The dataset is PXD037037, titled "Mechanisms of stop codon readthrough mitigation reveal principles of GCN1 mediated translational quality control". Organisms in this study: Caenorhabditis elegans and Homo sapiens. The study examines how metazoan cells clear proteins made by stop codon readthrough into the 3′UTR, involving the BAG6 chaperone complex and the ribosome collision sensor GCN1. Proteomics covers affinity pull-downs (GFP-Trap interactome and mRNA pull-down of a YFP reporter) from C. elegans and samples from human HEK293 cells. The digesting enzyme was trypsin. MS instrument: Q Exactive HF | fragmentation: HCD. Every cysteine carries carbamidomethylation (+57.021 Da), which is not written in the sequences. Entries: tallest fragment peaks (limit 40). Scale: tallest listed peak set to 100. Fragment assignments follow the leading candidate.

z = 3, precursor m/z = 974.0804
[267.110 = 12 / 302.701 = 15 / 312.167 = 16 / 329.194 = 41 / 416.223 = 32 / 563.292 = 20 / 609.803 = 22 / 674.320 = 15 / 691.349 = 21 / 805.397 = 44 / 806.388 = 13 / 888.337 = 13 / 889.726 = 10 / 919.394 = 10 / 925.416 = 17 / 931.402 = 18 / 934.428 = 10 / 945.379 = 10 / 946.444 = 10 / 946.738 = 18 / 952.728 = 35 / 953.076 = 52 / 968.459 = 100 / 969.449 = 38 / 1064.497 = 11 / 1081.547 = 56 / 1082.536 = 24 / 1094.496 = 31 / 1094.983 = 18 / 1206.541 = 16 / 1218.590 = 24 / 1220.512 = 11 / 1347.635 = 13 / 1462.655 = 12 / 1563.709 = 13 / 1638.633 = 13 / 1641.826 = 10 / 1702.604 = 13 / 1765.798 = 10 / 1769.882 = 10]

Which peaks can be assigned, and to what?
y3 +PGR (329.194), y4 +S (416.223), y5 +F (563.292), y6 +Q (691.349), y7 +N (805.397), y8 +Y (968.459), y9 +L (1081.547), y10 +H (1218.590), y10^2 (609.803), y11 +E (1347.635), y11^2 (674.320), y12 +D (1462.655), y13 +T (1563.709), y15 +TT (1765.798), y19^2 (1094.496), y21^2 +SH (1206.541), b15 (1702.604), y3-NH3 (312.167), y9-NH3 (1064.497), y16-NH3^2 (925.416), EH internal (267.110)

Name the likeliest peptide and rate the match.
1. (+42.01)-M(+15.99)M(+15.99)GDSHSSFTTTTDEHLYNQFSPGR (prob. 99%)

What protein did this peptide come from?
Nucleoporin ndc-1 (npp-22, Q8I4N3, Caenorhabditis elegans), residues 1 to 25.